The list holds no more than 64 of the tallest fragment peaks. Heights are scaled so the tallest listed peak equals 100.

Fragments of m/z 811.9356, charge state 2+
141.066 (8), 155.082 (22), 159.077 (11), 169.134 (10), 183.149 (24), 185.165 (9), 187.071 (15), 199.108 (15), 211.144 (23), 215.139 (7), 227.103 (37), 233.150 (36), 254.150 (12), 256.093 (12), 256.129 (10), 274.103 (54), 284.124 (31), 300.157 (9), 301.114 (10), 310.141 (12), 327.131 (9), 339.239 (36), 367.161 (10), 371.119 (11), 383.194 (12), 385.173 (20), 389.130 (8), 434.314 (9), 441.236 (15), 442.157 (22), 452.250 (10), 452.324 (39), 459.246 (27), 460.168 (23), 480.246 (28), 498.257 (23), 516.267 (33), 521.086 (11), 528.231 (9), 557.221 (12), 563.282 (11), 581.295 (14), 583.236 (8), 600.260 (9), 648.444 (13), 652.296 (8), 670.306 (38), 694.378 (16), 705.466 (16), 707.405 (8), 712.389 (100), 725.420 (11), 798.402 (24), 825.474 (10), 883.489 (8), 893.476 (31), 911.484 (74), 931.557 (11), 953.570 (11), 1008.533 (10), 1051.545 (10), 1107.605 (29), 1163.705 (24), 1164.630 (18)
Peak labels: 155.08 (internal-GP), 159.08 (a2), 183.15 (internal-PI-CO), 187.07 (b2), 199.11 (internal-PE-CO), 211.14 (internal-PI), 215.14 (y2-H2O), 227.10 (internal-PE), 233.15 (y2), 254.15 (internal-PVG), 256.09 (internal-DTG-H2O), 274.10 (internal-DTG), 284.12 (internal-GPE), 327.13 (b4-H2O), 339.24 (internal-PIK), 383.19 (internal-GDPI), 385.17 (internal-GPET), 389.13 (internal-DTGD), 441.24 (y4-H2O), 442.16 (b5-H2O), 452.32 (internal-PIKI), 459.25 (y4), 460.17 (b5), 480.25 (internal-PVGPE), 498.26 (y5-H2O), 516.27 (y5), 557.22 (b6), 581.30 (internal-PVGPET), 648.44 (internal-PIKIPV), 652.30 (b7-H2O), 670.31 (b7), 694.38 (y7-H2O), 712.39 (y7), 798.40 (b8), 825.47 (y8), 883.49 (a9), 893.48 (b9-H2O), 911.48 (b9), 953.57 (y9), 1008.53 (b10), 1107.61 (b11), 1163.71 (y11), 1164.63 (b12)
Matches:
1. ADTGDPIKIPVGPETL (near certain, 99%)
Molecular formula: C72H119N17O25; Monoisotopic mass: 1621.8563 Da; Matched intensity: 83%; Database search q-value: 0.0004; Source protein: ATP synthase subunit beta, mitochondrial (atp-2, P46561); Organism: Caenorhabditis elegans

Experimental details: The sample derives from Caenorhabditis elegans. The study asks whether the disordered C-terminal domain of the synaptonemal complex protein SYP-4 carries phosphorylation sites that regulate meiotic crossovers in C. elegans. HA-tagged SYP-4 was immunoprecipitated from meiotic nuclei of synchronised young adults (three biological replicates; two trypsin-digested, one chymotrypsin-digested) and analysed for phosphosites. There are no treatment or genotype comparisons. Sample conditions: strain: syp-4::ha(ie29); gfp::cosa-1(meIs8); genotype: HA-tagged SYP-4, GFP-tagged COSA-1; material: meiotic nuclei from germline; time: young adult (48 hours after L1); medium: peptone-enriched nematode growth medium with E. coli OP50; treatment: bait: anti-HA antibody (SYP-4::HA); extract: anti-HA immunoprecipitation, in-gel digestion. Enzyme: chymotrypsin.